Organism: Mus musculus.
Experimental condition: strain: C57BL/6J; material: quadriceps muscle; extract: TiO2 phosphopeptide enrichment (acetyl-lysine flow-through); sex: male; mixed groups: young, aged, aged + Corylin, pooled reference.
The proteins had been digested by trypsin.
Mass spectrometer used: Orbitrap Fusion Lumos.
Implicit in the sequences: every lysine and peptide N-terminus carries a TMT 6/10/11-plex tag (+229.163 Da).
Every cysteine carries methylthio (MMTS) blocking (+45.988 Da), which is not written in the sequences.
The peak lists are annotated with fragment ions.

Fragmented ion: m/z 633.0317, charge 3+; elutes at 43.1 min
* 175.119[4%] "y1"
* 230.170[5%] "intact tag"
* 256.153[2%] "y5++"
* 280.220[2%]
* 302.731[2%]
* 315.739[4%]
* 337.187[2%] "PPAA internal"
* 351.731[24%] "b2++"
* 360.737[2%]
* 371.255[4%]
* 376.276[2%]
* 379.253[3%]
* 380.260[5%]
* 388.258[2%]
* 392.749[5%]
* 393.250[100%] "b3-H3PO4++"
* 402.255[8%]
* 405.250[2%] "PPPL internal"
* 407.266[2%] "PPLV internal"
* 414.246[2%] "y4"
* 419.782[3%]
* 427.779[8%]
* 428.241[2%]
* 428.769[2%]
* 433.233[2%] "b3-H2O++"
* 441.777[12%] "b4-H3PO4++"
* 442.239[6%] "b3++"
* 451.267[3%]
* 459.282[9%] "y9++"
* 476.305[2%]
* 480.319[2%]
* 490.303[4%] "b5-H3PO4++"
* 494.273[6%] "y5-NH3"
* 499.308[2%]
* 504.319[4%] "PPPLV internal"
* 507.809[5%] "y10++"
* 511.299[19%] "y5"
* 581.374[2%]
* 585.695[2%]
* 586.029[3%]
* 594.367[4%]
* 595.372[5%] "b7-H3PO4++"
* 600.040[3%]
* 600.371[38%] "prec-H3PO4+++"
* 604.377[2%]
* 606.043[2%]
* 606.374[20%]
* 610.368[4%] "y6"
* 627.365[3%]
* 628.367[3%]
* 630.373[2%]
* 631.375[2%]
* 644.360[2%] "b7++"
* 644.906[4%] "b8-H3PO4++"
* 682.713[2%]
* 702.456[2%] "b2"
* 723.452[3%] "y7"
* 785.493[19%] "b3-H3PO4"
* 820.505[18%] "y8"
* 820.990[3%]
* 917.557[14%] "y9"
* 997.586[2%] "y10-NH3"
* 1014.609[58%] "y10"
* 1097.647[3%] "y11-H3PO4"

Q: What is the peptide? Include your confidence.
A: {"KDT[Phospho]PPPLVPPAAR": "secure"}

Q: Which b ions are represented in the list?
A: b2, b3 and b7.

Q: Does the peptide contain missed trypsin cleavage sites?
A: The missed-cleavage count is 1, with no cut after K1.

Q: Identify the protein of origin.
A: Methylosome protein WDR77 (Wdr77, Q99J09), residues 3 to 15.

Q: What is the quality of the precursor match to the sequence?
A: Referenced to the computed m/z of 633.0286, the error is +4.9 ppm.